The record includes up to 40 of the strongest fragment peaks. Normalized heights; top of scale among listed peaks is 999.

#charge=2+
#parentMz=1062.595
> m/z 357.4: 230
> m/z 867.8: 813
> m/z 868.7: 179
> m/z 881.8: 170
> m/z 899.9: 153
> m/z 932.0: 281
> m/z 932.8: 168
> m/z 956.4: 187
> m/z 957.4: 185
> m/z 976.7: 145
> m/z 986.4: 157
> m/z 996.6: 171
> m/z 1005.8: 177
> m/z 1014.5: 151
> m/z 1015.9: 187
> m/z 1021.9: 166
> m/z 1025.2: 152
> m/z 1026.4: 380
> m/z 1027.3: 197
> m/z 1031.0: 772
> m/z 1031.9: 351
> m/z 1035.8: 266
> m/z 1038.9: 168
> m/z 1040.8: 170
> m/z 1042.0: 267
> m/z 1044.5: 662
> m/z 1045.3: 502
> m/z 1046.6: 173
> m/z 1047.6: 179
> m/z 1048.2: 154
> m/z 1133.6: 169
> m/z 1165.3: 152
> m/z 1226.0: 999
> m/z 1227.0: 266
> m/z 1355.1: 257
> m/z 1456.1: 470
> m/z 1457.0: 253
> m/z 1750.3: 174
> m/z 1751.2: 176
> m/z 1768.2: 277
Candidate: ALASVNLTEPITEDTLVPLK - 90%
Modifications: none
Molecular formula: C95H162N22O32
Bonds covered: 6 of 19
Order taken from the database: A1-L7, T12-V17, P18-K20
What each peak is:
| m/z | ion |
|---|---|
| 357.4 | y3 |
| 881.8 | b9-H2O |
| 899.9 | b9 |
| 996.6 | b10 |
| 1015.9 | y9 |
| 1226.0 | y11 |
| 1227.0 | y11 isotope |
| 1355.1 | y12 |
| 1456.1 | y13 |
| 1457.0 | y13 isotope |
| 1750.3 | b17-H2O |
| 1768.2 | b17 |

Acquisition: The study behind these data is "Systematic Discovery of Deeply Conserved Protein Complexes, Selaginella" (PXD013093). This sample is of Selaginella moellendorffii origin. Cleaved with trypsin. What were the spectra measured on? Orbitrap Fusion Lumos. Fragment m/z values are accurate only to about 0.5.